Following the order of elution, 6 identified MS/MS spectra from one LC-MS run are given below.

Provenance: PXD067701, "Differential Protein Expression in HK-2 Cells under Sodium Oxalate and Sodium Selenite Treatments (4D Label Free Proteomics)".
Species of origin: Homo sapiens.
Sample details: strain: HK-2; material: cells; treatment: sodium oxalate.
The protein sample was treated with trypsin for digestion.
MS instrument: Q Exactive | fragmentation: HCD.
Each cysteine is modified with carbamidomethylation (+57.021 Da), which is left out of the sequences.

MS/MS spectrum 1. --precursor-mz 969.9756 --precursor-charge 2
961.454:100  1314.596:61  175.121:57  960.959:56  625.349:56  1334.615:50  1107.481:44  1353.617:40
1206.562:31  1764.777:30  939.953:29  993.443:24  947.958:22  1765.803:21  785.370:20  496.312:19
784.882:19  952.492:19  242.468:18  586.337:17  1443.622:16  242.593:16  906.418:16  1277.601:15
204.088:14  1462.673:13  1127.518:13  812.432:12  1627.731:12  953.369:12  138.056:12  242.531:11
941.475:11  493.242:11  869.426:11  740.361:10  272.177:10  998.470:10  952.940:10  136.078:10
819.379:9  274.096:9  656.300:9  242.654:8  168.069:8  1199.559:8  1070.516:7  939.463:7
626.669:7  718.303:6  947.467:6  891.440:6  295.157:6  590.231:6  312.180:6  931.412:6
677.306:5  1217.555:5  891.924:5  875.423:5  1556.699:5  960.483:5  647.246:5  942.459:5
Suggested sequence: ATSLGRPEEEEDELAHR - very strong, 99%
Modifications: none
Bonds covered: 10 of 16
Protein match: Oxygen-dependent coproporphyrinogen-III oxidase, mitochondrial (CPOX, P36551)
Position in protein: 110-126
Precursor neutral mass: 1937.937 Da
Order not fixed by the main ion series: A1-R6, P7-E8
Fragment ions:
y1 175.121
y2-NH3 295.157
y2 312.180
y4 496.312
b6 586.337
y5 625.349
y11 2+ 677.306
y6 740.361
b8 812.432
y7 869.426
y15-NH3 2+ 875.423
b9 941.475
precursor-H2O 2+ 960.959
precursor-NH3 2+ 961.454
y8 998.470
b10 1070.516
y9 1127.518
b11 1199.559
b12 1314.596
y11 1353.617
b13 1443.622
b14 1556.699
b15 1627.731
b16 1764.777

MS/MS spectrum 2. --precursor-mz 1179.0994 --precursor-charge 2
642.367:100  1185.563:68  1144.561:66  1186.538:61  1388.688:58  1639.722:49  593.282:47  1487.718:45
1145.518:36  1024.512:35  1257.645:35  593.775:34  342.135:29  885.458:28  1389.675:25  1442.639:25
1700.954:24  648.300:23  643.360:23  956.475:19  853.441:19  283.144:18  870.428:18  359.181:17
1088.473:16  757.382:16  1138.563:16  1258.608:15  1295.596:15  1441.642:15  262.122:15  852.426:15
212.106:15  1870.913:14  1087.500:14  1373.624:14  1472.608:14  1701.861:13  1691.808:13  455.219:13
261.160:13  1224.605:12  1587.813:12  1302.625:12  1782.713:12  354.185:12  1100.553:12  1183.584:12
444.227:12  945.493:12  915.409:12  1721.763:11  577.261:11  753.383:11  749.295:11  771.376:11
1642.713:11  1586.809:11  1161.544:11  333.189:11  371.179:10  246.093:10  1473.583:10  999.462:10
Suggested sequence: EAQASGLNVVMLGMAGADPEQLR - strong, 90%
Modifications: none
Bonds covered: 10 of 22
Protein match: Collagen alpha-1(VII) chain (COL7A1, Q02388)
Position in protein: 1179-1201
Precursor neutral mass: 2356.184 Da
Order not fixed by the main ion series: E1-N8, G16-A17, P19-R23
Fragment ions:
int DPE 342.135
y5 642.367
y6 757.382
b8 771.376
b9-H2O 852.426
b9 870.428
y8 885.458
y9 956.475
y10 1087.500
b11 1100.553
y11 1144.561
y12 1257.645
y13 1388.688
y14 1487.718
y15 1586.809
y15 iso1 1587.813

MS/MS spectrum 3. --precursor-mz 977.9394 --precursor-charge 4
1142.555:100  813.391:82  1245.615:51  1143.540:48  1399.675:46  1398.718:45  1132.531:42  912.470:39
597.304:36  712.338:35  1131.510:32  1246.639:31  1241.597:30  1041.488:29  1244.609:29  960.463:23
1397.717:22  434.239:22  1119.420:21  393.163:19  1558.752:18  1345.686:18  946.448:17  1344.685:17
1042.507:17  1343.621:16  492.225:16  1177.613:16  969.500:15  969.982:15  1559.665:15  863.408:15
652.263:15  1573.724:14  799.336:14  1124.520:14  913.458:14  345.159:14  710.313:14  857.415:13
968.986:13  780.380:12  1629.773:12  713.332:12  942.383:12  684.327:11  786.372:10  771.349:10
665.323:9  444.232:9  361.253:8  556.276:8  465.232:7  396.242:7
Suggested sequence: FMNVCFCCPIGQGYGLTESCGAGTVTEVTDYTTGR - strong, 90%
Modifications: only the fixed ones
Bonds covered: 12 of 34
Protein match: Long-chain-fatty-acid--CoA ligase 4 (ACSL4, O60488)
Position in protein: 453-487
Precursor neutral mass: 3907.728 Da
Order not fixed by the main ion series: F1-N3, C7-A22, G23-T24, E27-V28, T32-R35
Fragment ions:
int MNV 345.159
b3 393.163
y4 434.239
b4 492.225
y5 597.304
b5 652.263
y6 712.338
b6 799.336
y7 813.391
y9 1041.488
y10-H2O 1124.520
y10 1142.555
y11 1241.597
y13 1399.675

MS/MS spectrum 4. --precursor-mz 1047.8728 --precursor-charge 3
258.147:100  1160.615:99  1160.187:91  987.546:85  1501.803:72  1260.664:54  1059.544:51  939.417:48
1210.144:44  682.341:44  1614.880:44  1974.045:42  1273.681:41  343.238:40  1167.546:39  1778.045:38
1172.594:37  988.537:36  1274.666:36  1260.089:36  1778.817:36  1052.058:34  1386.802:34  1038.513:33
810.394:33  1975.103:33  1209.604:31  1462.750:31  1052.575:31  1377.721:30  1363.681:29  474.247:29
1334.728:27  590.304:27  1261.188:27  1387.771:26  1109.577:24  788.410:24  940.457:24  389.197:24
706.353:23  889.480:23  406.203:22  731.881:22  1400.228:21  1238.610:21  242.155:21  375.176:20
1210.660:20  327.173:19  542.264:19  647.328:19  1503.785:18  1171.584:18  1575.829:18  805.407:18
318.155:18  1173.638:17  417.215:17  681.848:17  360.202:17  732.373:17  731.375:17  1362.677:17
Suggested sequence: SAVMSFTVTDEPVYIDLTLSENKEEPVK - strong, 90%
Modifications: none
Bonds covered: 11 of 27
Protein match: WD repeat-containing protein 43 (WDR43, Q15061)
Position in protein: 259-286
Precursor neutral mass: 3140.597 Da
Order not fixed by the main ion series: S1-V3, S5-T9, P12-V13, D16-L17, T18-L19, S20-E25, P26-K28
Fragment ions:
b3 258.147
int VMS 318.155
y3 343.238
b4 389.197
b8-H2O 805.407
y15 2+ 889.480
y17 2+ 987.546
y18 2+ 1052.058
y9 1059.544
y19 2+ 1109.577
y11 1273.681
y13 1501.803
y14 1614.880
y17 1974.045

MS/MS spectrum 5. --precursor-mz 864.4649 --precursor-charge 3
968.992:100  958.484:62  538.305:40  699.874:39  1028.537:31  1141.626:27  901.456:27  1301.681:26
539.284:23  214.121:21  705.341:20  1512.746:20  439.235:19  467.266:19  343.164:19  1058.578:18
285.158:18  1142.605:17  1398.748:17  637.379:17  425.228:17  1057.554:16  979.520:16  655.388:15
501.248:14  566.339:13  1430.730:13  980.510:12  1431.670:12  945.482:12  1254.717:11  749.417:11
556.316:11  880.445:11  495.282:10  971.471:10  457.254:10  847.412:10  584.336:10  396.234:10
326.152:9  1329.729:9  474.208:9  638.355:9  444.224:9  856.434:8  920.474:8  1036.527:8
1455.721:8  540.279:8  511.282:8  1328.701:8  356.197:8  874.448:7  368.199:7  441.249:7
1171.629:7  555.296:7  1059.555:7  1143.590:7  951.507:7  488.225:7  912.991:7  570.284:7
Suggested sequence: AAAAATVVPPMVGGPPFVGPVGFGPGDR - very strong, 99%
Modifications: none
Bonds covered: 14 of 27
Protein match: RNA-binding protein 42 (RBM42, Q9BTD8)
Position in protein: 103-130
Precursor neutral mass: 2590.373 Da
Order not fixed by the main ion series: T6-V7, P10-G14, P16-F17, P20-V21, G22-F23, P25-R28
Fragment ions:
b3 214.121
b4 285.158
b5 356.197
int VPPM 425.228
b6-H2O 439.235
y4 444.224
y5 501.248
b7-H2O 538.305
int PVGFGP 555.296
b7 556.316
b8-H2O 637.379
b8 655.388
y14 2+ 699.874
y7 705.341
y9 901.456
y19 2+ 920.474
y10 958.484
y20 2+ 968.992
y11 1057.554
y22-NH3 2+ 1059.555
y13 1301.681
y14 1398.748

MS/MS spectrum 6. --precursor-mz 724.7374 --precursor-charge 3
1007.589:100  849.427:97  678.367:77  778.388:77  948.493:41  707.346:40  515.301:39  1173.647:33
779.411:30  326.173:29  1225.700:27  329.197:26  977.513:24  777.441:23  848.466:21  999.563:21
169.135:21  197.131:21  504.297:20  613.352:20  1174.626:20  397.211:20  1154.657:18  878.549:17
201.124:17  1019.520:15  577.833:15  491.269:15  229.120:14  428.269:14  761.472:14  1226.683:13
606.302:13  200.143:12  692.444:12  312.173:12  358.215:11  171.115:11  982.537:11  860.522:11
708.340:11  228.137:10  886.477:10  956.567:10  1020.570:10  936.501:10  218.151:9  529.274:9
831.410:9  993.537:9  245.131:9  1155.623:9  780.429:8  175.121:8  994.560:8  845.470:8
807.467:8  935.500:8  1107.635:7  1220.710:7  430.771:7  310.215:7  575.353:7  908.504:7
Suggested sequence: AVQPKETLQLESAAEVGFVR - strong, 90%
Modifications: none
Bonds covered: 5 of 19
Protein match: DNA mismatch repair protein Msh2 (MSH2, P43246)
Position in protein: 2-21
Precursor neutral mass: 2171.190 Da
Order not fixed by the main ion series: A1-V2, Q3-E11, A14-V19
Fragment ions:
b2 171.115
y1 175.121
y7 777.441
y8 848.466
y9 935.500